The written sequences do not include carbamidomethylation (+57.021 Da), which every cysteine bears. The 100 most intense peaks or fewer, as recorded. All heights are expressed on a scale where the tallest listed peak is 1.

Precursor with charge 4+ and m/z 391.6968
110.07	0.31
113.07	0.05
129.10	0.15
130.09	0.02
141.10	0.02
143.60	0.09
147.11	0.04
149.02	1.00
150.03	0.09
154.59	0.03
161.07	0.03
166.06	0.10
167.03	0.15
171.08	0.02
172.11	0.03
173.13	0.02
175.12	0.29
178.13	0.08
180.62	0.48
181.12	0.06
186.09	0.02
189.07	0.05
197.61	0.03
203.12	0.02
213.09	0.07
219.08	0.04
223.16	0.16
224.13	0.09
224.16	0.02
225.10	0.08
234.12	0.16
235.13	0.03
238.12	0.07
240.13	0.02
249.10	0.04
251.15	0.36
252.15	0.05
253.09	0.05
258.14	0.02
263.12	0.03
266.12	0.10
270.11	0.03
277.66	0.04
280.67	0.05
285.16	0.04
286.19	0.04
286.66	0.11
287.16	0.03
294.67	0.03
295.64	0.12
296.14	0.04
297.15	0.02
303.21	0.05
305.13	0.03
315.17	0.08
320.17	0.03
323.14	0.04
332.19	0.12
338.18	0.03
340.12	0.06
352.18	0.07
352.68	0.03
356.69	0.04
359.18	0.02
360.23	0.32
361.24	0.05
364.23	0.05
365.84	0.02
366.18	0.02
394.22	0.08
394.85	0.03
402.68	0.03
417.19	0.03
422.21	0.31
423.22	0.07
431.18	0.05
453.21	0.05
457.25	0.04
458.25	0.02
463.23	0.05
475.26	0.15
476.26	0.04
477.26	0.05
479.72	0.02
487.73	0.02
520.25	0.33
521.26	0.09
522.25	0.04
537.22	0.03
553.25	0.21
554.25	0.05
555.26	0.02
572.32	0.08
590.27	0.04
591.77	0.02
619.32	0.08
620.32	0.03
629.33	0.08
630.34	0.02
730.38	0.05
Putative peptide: LHISHDMTGPDGKR
Posterior probability: 0.99
Modifications: none
Share of listed intensity explained: 48%
Backbone bonds with an ion: 11 of 13
Source protein: Homeobox protein Hox-B5 (HOXB5, P09067)
Protein positions: 183-196
Measured neutral mass: 1562.758 Da
Peak assignments: y1 at 175.12 | y2 at 303.21 | y3 at 360.23 | y3^2+ at 180.62 | y4 at 475.26 | y5 at 572.32 | y5^2+ at 286.66 | y6 at 629.33 | y6^2+ at 315.17 | y7 at 730.38 | b2 at 251.15 | b3 at 364.23 | b5^2+ at 294.67 | b6^2+ at 352.18 | y2-NH3 at 286.19 | y2-NH3^2+ at 143.60 | y3-NH3^2+ at 172.11 | y4-H2O at 457.25 | y5-H2O^2+ at 277.66 | y7-H2O^2+ at 356.69 | y8-H2O^2+ at 422.21 | y9-H2O^2+ at 479.72 | y11-H2O^2+ at 591.77 | b9-H2O^2+ at 487.73 | a2 at 223.16 | int PD at 213.09 | int SH at 225.10 | int HD at 253.09 | int GPD at 270.11 | int HIS-H2O at 320.17 | int HIS at 338.18 | int SHD at 340.12 | int ISHD at 453.21 | imm. H at 110.07 | y3^2+ 13C at 181.12 | a2 13C at 224.16 | b2 13C at 252.15 | y5^2+ 13C at 287.16 | b6^2+ 13C at 352.68 | y3 13C at 361.24 | y4 13C at 476.26 | y6 13C at 630.34

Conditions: In terms of species, the sample is from Homo sapiens. Proteolysis: trypsin. Fragmentation type: HCD.